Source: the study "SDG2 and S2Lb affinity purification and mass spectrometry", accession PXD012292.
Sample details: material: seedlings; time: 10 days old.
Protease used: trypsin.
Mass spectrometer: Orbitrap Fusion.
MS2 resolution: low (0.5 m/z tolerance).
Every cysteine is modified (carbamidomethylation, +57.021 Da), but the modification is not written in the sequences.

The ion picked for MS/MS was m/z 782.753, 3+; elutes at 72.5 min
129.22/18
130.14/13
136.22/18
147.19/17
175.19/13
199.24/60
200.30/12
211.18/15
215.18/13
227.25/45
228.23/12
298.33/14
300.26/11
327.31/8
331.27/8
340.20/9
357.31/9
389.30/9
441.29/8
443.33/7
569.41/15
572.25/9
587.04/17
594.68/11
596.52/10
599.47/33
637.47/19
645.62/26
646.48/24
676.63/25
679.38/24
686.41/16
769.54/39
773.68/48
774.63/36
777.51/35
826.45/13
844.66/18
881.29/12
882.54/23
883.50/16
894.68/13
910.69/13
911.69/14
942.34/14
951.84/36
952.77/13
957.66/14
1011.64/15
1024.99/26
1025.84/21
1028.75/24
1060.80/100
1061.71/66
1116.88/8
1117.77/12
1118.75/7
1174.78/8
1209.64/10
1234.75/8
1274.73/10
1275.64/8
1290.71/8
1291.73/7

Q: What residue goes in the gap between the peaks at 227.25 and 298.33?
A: For a gap of 71.08, the match is alanine (A), with residue mass 71.04.

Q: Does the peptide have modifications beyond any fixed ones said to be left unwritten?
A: Yep: oxidation on M4.

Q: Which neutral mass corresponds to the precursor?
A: Neutral mass: 2345.237 Da; formula: (m/z − 1.00728) × 3.

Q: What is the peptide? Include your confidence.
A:
#1 ILAM[Oxidation]DVNRENYELGLPIIEK (prob. 99%)

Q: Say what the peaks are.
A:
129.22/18 y(1)-H2O
130.14/13 n/a
136.22/18 Y immonium
147.19/17 y(1)
175.19/13 n/a
199.24/60 a(2)
200.30/12 n/a
211.18/15 n/a
215.18/13 n/a
227.25/45 b(2)
228.23/12 n/a
298.33/14 b(3)
300.26/11 y(5)++
327.31/8 n/a
331.27/8 n/a
340.20/9 n/a
357.31/9 n/a
389.30/9 y(3)
441.29/8 n/a
443.33/7 n/a
569.41/15 n/a
572.25/9 n/a
587.04/17 b(10)++
594.68/11 n/a
596.52/10 y(15)+++
599.47/33 y(5)
637.47/19 n/a
645.62/26 n/a
646.48/24 n/a
676.63/25 n/a
679.38/24 n/a
686.41/16 n/a
769.54/39 y(7)
773.68/48 n/a
774.63/36 n/a
777.51/35 n/a
826.45/13 n/a
844.66/18 y(14)++
881.29/12 n/a
882.54/23 y(8)
883.50/16 y(8) 13C
894.68/13 n/a
910.69/13 n/a
911.69/14 n/a
942.34/14 n/a
951.84/36 y(16)++
952.77/13 n/a
957.66/14 n/a
1011.64/15 y(9)
1024.99/26 y(17)++
1025.84/21 n/a
1028.75/24 n/a
1060.80/100 y(18)++
1061.71/66 n/a
1116.88/8 n/a
1117.77/12 n/a
1118.75/7 n/a
1174.78/8 y(10)
1209.64/10 n/a
1234.75/8 n/a
1274.73/10 n/a
1275.64/8 n/a
1290.71/8 n/a
1291.73/7 n/a